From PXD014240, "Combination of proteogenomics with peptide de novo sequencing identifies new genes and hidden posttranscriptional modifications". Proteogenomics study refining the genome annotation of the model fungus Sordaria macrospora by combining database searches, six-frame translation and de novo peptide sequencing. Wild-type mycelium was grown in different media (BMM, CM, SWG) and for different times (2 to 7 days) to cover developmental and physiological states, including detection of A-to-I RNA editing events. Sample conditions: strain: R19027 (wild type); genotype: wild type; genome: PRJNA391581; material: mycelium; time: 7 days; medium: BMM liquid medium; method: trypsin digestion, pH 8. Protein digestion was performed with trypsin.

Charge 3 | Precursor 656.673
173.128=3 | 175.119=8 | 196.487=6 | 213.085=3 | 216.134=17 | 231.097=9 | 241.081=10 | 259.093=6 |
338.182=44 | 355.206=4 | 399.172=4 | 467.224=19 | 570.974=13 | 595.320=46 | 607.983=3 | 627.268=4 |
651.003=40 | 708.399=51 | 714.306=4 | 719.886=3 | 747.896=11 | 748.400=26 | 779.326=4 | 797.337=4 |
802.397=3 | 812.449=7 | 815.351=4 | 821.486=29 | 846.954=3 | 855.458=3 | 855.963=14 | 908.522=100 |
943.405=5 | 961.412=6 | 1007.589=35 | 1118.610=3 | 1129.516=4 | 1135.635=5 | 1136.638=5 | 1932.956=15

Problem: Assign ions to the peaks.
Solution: 175.119 y_1 +R, 338.182 y_2 +Y, 467.224 y_3 +E, 595.320 y_4 +K, 708.399 y_5 +I, 821.486 y_6 +L, 908.522 y_7 +S, 1007.589 y_8 +V, 1135.635 y_9 +Q, 747.896 y_13(2+), 855.458 y_15(2+) +SK, 259.093 b_2 +EE, 961.412 b_9, 1118.610 y_9-NH3, 846.954 y_15-NH3(2+), 241.081 b_2-H2O, 627.268 b_6-H2O, 714.306 b_7-H2O, 815.351 b_8-H2O, 943.405 b_9-H2O, 1129.516 b_11-H2O, 231.097 a_2, 651.003 precursor-NH3(3+), 216.134 internal SK, 1136.638 y_9 M+1

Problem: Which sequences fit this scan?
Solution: EESKGNSTQVSLIKEYR (secure)

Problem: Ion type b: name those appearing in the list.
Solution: b2 and b9.

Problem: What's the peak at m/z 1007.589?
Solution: m/z: 1007.589 | Ion: y_8 | Description: the last 8 residues (VSLIKEYR), charge 1+